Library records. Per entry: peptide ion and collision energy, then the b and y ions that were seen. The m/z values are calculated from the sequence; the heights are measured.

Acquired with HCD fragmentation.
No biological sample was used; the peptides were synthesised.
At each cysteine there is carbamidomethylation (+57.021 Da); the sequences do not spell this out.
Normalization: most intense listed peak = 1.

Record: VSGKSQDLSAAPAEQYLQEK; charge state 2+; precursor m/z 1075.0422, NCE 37
147.113 Th / 0.288 "y1"
187.108 Th / 0.195 "b2"
276.155 Th / 0.471 "y2"
372.224 Th / 0.308 "b4"
404.214 Th / 0.451 "y3"
459.256 Th / 0.366 "b5"
517.298 Th / 0.923 "y4"
587.315 Th / 0.119 "b6"
680.361 Th / 0.692 "y5"
702.342 Th / 0.780 "b7"
724.375 Th / 0.070 "y13++"
808.420 Th / 0.289 "y6"
815.426 Th / 0.184 "b8"
902.458 Th / 0.105 "b9"
937.463 Th / 0.209 "y7"
937.468 Th / 0.209 "b18++"
1008.500 Th / 0.157 "y8"
1044.532 Th / 0.271 "b11"
1105.552 Th / 1.000 "y9"
1176.589 Th / 0.320 "y10"
1247.627 Th / 0.132 "y11"
1334.659 Th / 0.185 "y12"
1447.743 Th / 0.067 "y13"
1562.770 Th / 0.062 "y14"

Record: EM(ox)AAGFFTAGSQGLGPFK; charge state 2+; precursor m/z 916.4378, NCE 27
147.113 Th / 0.072 "y1"
277.085 Th / 0.437 "b2"
294.181 Th / 0.028 "y2"
348.122 Th / 0.461 "b3"
391.234 Th / 0.167 "y3"
419.159 Th / 0.245 "b4"
448.255 Th / 0.567 "y4"
476.181 Th / 0.130 "b5"
561.340 Th / 0.093 "y5"
618.361 Th / 0.285 "y6"
623.249 Th / 0.220 "b6"
746.420 Th / 0.074 "y7"
770.318 Th / 0.092 "b7"
833.452 Th / 0.165 "y8"
871.365 Th / 0.039 "b8"
890.473 Th / 0.805 "y9"
942.403 Th / 0.060 "b9"
961.510 Th / 0.682 "y10"
1062.558 Th / 1.000 "y11"
1209.626 Th / 0.927 "y12"
1356.695 Th / 0.290 "y13"
1413.716 Th / 0.652 "y14"
1484.753 Th / 0.217 "y15"
1555.790 Th / 0.207 "y16"

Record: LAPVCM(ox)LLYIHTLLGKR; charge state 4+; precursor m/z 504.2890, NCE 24
175.119 Th / 0.011 "y1"
185.128 Th / 0.160 "b2"
237.163 Th / 0.001 "y4++"
275.508 Th / 0.002 "y7+++"
282.181 Th / 0.005 "b3"
313.203 Th / 0.003 "y8+++"
344.229 Th / 0.005 "y6++"
360.235 Th / 0.011 "y3"
367.557 Th / 0.018 "y9+++"
381.250 Th / 0.009 "b4"
405.252 Th / 0.012 "y10+++"
412.759 Th / 0.049 "y7++"
469.301 Th / 0.049 "y8++"
473.319 Th / 0.011 "y4"
491.959 Th / 0.009 "y12+++"
541.280 Th / 0.010 "b5"
545.302 Th / 0.042 "y13+++"
550.832 Th / 0.323 "y9++"
578.325 Th / 0.021 "y14+++"
586.404 Th / 0.010 "y5"
607.374 Th / 0.145 "y10++"
610.676 Th / 1.000 "y15+++"
634.355 Th / 0.059 "y16+++"
663.916 Th / 0.039 "y11++"
687.451 Th / 0.019 "y6"
688.316 Th / 0.036 "b6"
737.434 Th / 0.020 "y12++"
801.400 Th / 0.034 "b7"
817.449 Th / 0.033 "y13++"
824.510 Th / 0.010 "y7"
866.984 Th / 0.005 "y14++"
914.484 Th / 0.003 "b8"

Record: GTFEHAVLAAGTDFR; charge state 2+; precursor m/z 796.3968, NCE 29
175.119 Th / 0.126 "y1"
306.145 Th / 0.026 "b3"
322.187 Th / 1.000 "y2"
435.187 Th / 0.026 "b4"
437.214 Th / 0.027 "y3"
538.262 Th / 0.158 "y4"
572.246 Th / 0.355 "b5"
579.307 Th / 0.434 "y11++"
595.283 Th / 0.185 "y5"
643.283 Th / 0.495 "b6"
643.828 Th / 0.079 "y12++"
666.321 Th / 0.306 "y6"
717.362 Th / 0.039 "y13++"
737.358 Th / 0.519 "y7"
742.352 Th / 0.374 "b7"
767.886 Th / 0.044 "y14++"
850.442 Th / 0.723 "y8"
855.436 Th / 0.247 "b8"
926.473 Th / 0.145 "b9"
949.510 Th / 0.789 "y9"
997.510 Th / 0.109 "b10"
1020.547 Th / 0.879 "y10"
1157.606 Th / 0.356 "y11"
1270.606 Th / 0.162 "b13"
1286.649 Th / 0.044 "y12"

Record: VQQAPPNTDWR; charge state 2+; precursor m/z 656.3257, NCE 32
175.119 Th / 0.083 "y1"
228.134 Th / 0.335 "b2"
356.193 Th / 0.200 "b3"
361.198 Th / 0.318 "y2"
394.688 Th / 0.014 "y6++"
427.230 Th / 0.084 "b4"
443.214 Th / 0.260 "y7++"
476.225 Th / 0.013 "y3"
577.273 Th / 0.012 "y4"
691.316 Th / 0.012 "y5"
788.369 Th / 0.123 "y6"
885.421 Th / 1.000 "y7"
956.458 Th / 0.293 "y8"
1084.517 Th / 0.257 "y9"